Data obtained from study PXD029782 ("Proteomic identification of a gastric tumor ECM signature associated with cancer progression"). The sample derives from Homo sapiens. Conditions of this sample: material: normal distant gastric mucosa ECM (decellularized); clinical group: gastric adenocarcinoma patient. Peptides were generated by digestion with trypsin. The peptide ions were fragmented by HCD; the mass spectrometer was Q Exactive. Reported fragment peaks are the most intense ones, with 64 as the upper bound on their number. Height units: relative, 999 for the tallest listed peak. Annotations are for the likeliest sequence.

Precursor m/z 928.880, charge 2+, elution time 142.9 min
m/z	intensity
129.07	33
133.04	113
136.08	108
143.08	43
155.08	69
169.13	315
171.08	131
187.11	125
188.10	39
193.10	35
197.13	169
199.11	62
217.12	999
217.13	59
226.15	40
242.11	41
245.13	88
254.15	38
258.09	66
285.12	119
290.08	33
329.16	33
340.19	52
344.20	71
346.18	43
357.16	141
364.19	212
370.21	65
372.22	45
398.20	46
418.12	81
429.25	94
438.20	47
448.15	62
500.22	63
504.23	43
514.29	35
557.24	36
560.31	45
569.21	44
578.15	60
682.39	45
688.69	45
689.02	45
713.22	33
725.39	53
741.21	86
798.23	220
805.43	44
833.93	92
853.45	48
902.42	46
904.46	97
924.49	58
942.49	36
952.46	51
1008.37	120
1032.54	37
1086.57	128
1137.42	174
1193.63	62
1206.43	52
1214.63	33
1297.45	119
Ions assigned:
mz,ion
133.04,a1
136.08,immonium Y
155.08,int GP
169.13,int PV-28
197.13,int PV
199.11,y2-18
217.12,y2
217.13,int FP-28
245.13,int FP
258.09,b2
290.08,int EC(cam)
340.19,int PLE
344.20,int PVF
346.18,y3-18
357.16,int C(cam)PV
364.19,y3
418.12,b3
500.22,int PLEC(cam)
504.23,int C(cam)PVF
560.31,y5
578.15,b4
713.22,a5
741.21,b5
798.23,b6
1008.37,b8
1137.42,b9
1297.45,b10
Putative peptide: C(cam)PC(cam)C(cam)YGPLEC(cam)PVFPT
Certainty: 99%
PTMs: carbamidomethylation on C1, carbamidomethylation on C3, carbamidomethylation on C4 and carbamidomethylation on C10; Molecular formula: C80H117N19O24S4; Monoisotopic mass: 1855.7402 Da; Matched intensity: 63%; Backbone bonds with an ion: 10 of 14; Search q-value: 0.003; Organism: Homo sapiens; Cleavage: one end was not made by the enzyme; Order not fixed by the main ion series: C1-P2, P7-L8, P11-V12, P14-T15